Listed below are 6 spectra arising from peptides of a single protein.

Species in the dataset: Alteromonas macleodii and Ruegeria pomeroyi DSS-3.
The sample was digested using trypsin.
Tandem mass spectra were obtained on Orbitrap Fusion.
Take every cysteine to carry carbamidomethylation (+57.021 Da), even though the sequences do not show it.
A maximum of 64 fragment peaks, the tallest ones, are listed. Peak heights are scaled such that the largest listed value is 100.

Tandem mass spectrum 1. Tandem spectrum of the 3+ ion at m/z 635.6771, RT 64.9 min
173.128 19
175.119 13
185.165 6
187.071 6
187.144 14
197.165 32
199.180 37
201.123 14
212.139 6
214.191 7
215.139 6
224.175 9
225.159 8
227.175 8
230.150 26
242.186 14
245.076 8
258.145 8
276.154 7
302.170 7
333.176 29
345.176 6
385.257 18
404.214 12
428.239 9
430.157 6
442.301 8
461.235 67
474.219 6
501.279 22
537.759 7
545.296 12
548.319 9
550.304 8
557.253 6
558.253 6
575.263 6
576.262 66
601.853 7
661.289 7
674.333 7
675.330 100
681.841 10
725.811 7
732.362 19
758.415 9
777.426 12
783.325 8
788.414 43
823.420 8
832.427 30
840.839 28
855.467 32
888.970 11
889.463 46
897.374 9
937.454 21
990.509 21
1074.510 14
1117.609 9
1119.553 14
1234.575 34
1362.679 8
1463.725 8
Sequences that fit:
1. KISITKDETTIVDGAGEK (almost certain, 99%)
Peak annotations: y7 675.330; y5 461.235; y6 576.262; y9 889.463; y8 788.414; y12 1234.575; y16^2 832.427; y3 333.176; TK internal 230.150; y10 990.509; IS-CO internal 173.128; y14^2 732.362; y11 1119.553; IS internal 201.123; b2 242.186; IT-CO internal 187.144; y4 404.214; y17^2 888.970; y13^2 681.841; b2-H2O 224.175; b10 1117.609; y16-H2O^2 823.420; y14 1463.725; DE internal 245.076; b2-NH3 225.159; b10-H2O^2 550.304; y2-H2O 258.145; b4 442.301; y13 1362.679; a2 214.191; y2 276.154; SIT internal 302.170; TKD internal 345.176; IT internal 215.139; y6-H2O 558.253; GE internal 187.071; TKDE internal 474.219; TK-H2O internal 212.139

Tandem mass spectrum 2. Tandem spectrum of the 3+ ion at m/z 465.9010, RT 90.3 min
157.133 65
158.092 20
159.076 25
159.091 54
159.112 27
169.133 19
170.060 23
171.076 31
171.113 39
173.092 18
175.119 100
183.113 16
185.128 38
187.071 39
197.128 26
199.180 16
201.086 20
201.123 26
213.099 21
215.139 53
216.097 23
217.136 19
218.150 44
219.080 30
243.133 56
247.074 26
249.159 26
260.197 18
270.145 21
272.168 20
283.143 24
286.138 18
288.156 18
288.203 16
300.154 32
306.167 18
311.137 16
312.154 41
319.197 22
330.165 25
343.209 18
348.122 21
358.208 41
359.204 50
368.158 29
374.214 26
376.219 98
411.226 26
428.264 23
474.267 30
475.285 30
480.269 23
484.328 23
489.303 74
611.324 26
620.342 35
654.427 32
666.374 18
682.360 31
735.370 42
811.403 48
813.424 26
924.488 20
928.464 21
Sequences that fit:
1. LESVTMDMLGTAK (almost certain, 99%)
Peak annotations: y4 376.219; y5 489.303; b2 243.133; a2 215.139; y2 218.150; y7 735.370; b3-H2O 312.154; y4-H2O 358.208; y6 620.342; b4-H2O 411.226; y2-NH3 201.123; b3 330.165; y3 319.197; TMD internal 348.122; SVT-H2O internal 270.145; SVT internal 288.156
Probably mixed in: GLDALIEAHGLER, 3+, precursor 465.25. Ions: b2 171.113; y1 175.119; b3 286.138; y4 474.267; y5 611.324; y6 682.360; y7 811.403; y8 924.488

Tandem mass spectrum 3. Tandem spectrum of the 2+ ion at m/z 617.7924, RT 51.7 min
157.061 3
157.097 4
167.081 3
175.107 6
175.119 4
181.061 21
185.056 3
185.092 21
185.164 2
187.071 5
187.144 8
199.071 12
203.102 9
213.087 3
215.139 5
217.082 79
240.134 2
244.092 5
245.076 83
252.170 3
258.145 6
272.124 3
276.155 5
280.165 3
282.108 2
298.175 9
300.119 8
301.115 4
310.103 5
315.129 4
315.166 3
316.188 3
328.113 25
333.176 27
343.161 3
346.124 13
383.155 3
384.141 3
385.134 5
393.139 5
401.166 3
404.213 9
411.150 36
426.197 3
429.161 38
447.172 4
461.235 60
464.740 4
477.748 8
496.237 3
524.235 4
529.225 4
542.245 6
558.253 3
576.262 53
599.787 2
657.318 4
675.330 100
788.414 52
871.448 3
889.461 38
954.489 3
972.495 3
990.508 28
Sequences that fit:
1. DETTIVDGAGEK (almost certain, 99%)
Peak annotations: y7 675.330; b2 245.076; a2 217.082; y5 461.235; y6 576.262; y8 788.414; y9 889.461; b4-H2O 429.161; y10 990.508; y3 333.176; b3-H2O 328.113; TT-H2O internal 185.092; b3 346.124; y4 404.213; TT internal 203.102; TTI-H2O internal 298.175; TI-CO internal 187.144; TT-CO internal 175.107; y2-H2O 258.145; b5-H2O 542.245; GE internal 187.071; y2 276.155; TI internal 215.139; DGA internal 244.092; y7-H2O 657.318; b4 447.172; DGAG internal 301.115; GAGE internal 315.129; VDG internal 272.124; y6-H2O 558.253; y9-H2O 871.448; y10-H2O 972.495; y3-H2O 315.166; TTI internal 316.188; VDGA internal 343.161

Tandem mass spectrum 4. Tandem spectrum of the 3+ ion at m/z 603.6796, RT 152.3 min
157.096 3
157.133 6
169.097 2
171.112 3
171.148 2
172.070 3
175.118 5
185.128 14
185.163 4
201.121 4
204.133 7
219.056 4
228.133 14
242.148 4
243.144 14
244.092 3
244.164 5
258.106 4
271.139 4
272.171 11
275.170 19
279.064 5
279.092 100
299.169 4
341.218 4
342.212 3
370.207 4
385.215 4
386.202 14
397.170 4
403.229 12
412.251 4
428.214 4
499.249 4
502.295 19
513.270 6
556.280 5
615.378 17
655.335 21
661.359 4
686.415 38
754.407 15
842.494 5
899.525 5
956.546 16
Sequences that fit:
1. AAVQEGVVVGGGVALVQAGK (almost certain, 99%)
Peak annotations: y7 686.415; b7 655.335; y5 502.295; y3 275.170; y6 615.378; y11 956.546; b8 754.407; y4-NH3 386.202; VQ internal 228.133; AL internal 185.128; y4 403.229; y2 204.133; AL-CO internal 157.133; y10 899.525; VGGG internal 271.139; AVQ internal 299.169; b4 370.207; b3 242.148; AVQE internal 428.214; LVQ internal 341.218; b5 499.249; ALVQ internal 412.251; QE internal 258.106; y4-H2O 385.215; GV internal 157.096; a4 342.212; GGG internal 172.070; AV internal 171.112

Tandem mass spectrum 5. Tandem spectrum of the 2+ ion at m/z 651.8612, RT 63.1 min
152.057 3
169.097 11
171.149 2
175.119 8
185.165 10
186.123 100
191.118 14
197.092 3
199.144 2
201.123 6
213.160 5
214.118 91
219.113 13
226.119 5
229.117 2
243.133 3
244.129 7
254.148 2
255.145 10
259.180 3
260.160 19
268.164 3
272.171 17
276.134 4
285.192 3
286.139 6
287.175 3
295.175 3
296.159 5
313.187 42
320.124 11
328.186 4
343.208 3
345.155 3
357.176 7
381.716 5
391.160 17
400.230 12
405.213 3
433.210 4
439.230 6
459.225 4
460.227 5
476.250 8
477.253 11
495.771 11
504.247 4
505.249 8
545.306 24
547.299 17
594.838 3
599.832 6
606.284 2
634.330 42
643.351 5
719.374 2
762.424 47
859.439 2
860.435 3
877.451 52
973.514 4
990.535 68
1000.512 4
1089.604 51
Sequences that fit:
1. NVVLDKSFGAPR (almost certain, 99%)
Peak annotations: a2 186.123; b2 214.118; y9 990.535; y8 877.451; y10 1089.604; y7 762.424; y6 634.330; b3 313.187; y10^2 545.306; y2 272.171; y5 547.299; y4 400.230; AP internal 169.097; y9^2 495.771; y2-NH3 255.145; VL-CO internal 185.165; y1 175.119; DK internal 244.129; y8^2 439.230; LD-CO internal 201.123; GAP internal 226.119; VL internal 213.160; parent-NH3^2 643.351; y7^2 381.716; b3-NH3 296.159; VLD internal 328.186; FGA internal 276.134; y9-NH3 973.514; y11^2 594.838; a3 285.192; y3 343.208; b2-NH3 197.092; b3-H2O 295.175; VV internal 199.144; y8-H2O 859.439; LD internal 229.117; VV-CO internal 171.149

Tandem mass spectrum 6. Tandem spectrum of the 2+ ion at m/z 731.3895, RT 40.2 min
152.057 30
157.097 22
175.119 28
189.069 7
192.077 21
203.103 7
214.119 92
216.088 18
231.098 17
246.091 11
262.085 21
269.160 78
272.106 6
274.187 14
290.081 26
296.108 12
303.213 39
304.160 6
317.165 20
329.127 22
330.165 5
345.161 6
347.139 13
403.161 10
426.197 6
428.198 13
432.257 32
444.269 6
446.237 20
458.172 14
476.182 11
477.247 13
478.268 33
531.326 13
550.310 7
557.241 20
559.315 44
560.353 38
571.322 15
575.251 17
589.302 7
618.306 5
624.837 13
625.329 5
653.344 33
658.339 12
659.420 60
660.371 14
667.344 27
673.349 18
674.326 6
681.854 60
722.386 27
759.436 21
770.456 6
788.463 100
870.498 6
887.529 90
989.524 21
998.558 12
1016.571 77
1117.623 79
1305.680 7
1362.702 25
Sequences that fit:
1. VGGMTEVEVKERK (almost certain, 99%)
Peak annotations: y6 788.463; b3 214.119; y7 887.529; y9 1117.623; y8 1016.571; y5 659.420; y12^2 681.854; y9^2 559.315; y2 303.213; y4 560.353; y11^2 653.344; y3 432.257; parent-H2O^2 722.386; y12 1362.702; b2 157.097; a4 317.165; b6-H2O 557.241; y12-NH3^2 673.349; b6 575.251; TE internal 231.098; y10^2 624.837; GGMT internal 347.139; b5-H2O 428.198; b12^2 658.339; y8-H2O 998.558; GGM internal 246.091; y9-H2O^2 550.310; TE-CO internal 203.103; y11 1305.680; GM internal 189.069; y7-NH3 870.498; y7^2 444.269; b4 345.161; y6-H2O 770.456; TEV internal 330.165

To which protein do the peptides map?
Chaperonin GroEL (groEL, Q5LV15, Ruegeria pomeroyi).

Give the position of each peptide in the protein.
NVVLDKSFGAPR (37-48), LESVTMDMLGTAK (309-321), KISITKDETTIVDGAGEK (322-339), DETTIVDGAGEK (328-339), VGGMTEVEVKERK (381-393), AAVQEGVVVGGGVALVQAGK (405-424).

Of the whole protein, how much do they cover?
They cover 76 of 546 residues (14%).